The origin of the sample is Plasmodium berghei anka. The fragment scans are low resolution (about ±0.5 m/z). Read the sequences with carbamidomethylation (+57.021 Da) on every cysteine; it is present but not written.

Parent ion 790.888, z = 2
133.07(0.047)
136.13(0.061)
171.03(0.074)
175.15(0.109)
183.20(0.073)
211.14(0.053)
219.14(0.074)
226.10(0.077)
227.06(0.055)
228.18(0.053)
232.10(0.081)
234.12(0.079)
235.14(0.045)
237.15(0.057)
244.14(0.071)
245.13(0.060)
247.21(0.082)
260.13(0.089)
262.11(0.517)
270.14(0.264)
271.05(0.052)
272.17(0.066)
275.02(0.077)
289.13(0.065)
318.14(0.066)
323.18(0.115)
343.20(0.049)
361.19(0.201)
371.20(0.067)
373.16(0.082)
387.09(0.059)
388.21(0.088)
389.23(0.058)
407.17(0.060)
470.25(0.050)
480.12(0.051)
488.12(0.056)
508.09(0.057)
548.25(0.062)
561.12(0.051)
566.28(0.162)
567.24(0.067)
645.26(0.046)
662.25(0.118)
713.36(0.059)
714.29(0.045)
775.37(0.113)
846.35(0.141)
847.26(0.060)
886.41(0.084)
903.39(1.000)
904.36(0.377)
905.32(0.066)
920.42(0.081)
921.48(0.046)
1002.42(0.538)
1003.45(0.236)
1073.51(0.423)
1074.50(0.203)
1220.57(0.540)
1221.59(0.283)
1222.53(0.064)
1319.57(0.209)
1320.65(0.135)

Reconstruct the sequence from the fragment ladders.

The precursor at m/z 790.888, charge 2+, has a neutral mass of 1579.761 Da.

We read the y series from the C-terminus, starting from water plus a proton (19.018):
y1 175.15: +156.13 = R
y2 289.13: +113.98 = N
y3 388.21: +99.08 = V
y4 548.25: +160.04 = C(+57.02)
y5 662.25: +114.00 = N
y6 775.37: +113.12 = L/I
y7 846.35: +70.98 = A
y8 903.39: +57.04 = G
y9 1002.42: +99.03 = V
y10 1073.51: +71.09 = A
y11 1220.57: +147.06 = F
y12 1319.57: +99.00 = V
Interval from the last y ion to the full peptide (MH+): 261.20 = a gap that fits C(+57.02) + T, or F + N, or M(+15.99) + N (order open)

The b-ion series, read from the N-terminus, with a start of 1.007 (one proton):
b2 262.11: +261.10 = a gap that fits C(+57.02) + T, or F + N, or M(+15.99) + N (order open)
b3 361.19: +99.08 = V
b4 508.09: +146.90 = F

The steps fix <gap 261.10>VFAVGALNCVNR, where a mass stands for residues that they leave open. L = Leu or Ile.

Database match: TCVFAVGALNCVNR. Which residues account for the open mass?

TC[Carbamidomethyl] weighs 261.078, for the gap of 261.10.
Total: 1579.760 Da calculated, 1579.761 Da from the precursor.

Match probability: 99%
Fragment annotation:
175.15: y1
289.13: y2
388.21: y3
548.25: y4
662.25: y5
775.37: y6
846.35: y7
903.39: y8
1002.42: y9
1073.51: y10
1220.57: y11
1319.57: y12
262.11: b2
361.19: b3
508.09: b4
272.17: y2-NH3
371.20: y3-NH3
645.26: y5-NH3
886.41: y8-NH3
244.14: b2-H2O
343.20: b3-H2O
561.12: b5-H2O
234.12: a2
480.12: a4
847.26: y7 M+1
904.36: y8 M+1
1003.45: y9 M+1
1074.50: y10 M+1
1221.59: y11 M+1
1320.65: y12 M+1